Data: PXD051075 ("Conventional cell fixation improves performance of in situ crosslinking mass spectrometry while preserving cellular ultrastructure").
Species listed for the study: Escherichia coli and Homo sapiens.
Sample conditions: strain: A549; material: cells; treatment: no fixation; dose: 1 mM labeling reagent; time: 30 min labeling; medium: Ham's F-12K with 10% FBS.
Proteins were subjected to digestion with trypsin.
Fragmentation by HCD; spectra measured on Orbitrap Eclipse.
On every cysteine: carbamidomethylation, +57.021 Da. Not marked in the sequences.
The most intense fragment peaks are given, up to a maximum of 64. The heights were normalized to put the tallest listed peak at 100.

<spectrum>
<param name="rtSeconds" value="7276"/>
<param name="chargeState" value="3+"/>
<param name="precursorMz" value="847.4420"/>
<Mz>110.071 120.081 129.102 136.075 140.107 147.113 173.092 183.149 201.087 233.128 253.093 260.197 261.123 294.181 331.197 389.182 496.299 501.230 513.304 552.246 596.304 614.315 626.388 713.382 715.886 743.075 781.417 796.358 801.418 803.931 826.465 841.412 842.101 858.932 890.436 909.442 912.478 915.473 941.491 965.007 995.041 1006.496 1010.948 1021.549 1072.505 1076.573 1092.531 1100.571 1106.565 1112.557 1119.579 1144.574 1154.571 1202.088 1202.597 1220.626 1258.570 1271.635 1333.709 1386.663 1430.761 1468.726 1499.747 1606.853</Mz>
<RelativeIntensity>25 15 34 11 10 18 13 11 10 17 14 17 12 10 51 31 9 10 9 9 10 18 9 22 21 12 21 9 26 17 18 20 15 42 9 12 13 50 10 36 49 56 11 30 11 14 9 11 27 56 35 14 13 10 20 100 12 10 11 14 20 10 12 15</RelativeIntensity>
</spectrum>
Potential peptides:
1) PYQYPALTPEQK(+56.03)KELSDIAHR, 0.25
2) PYQYPALTPEQKK(+56.03)ELSDIAHR, 0.10
3) none of these, 0.65
Measured neutral mass: 2539.304 Da
Peak annotations under the best match:
y4 496.299
y13 1606.853
y13^2 803.931
y17^2 995.041
y18^2 1076.573
b2 261.123
b3 389.182
b4 552.246
b19-NH3^2 1106.565
a2 233.128
immonium H 110.071
immonium Y 136.075